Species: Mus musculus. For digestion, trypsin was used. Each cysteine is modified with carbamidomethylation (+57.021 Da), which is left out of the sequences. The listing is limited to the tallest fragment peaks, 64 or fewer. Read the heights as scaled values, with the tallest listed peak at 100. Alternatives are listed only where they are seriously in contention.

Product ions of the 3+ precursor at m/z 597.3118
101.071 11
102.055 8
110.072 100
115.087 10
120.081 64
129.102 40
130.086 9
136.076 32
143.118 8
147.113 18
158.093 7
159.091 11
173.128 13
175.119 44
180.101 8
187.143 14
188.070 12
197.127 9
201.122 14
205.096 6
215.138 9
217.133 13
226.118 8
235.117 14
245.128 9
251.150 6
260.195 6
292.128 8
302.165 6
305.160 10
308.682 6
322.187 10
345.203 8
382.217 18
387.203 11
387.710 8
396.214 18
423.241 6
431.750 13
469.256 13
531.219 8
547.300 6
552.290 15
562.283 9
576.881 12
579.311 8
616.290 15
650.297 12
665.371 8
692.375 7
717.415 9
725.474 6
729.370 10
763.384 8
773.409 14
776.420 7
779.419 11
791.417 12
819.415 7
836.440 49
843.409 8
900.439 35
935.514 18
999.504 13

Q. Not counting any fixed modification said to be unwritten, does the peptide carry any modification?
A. Yes - oxidation on M12.

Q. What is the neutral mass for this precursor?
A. The neutral mass is 1788.914 Da, from (m/z − 1.00728) × 3.

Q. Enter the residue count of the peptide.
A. 15 residues in total.

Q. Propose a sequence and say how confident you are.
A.
1) HPKPSPFVGNLM(ox)FFR (0.99)

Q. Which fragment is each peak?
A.
110.072	H immonium
120.081	F immonium
158.093	y1-NH3
175.119	y1
217.133	internal PF-CO
235.117	b2
245.128	internal PF
305.160	y2-NH3
322.187	y2
345.203	b3-H2O
387.203	b7-H2O++
396.214	b7++
469.256	y3
547.300	b5
552.290	y4-CH4SO
579.311	b11-NH3++
616.290	y4
729.370	y5
773.409	b7-H2O
779.419	y6-CH4SO
791.417	b7
836.440	y7-CH4SO
843.409	y6
900.439	y7
935.514	y8-CH4SO
999.504	y8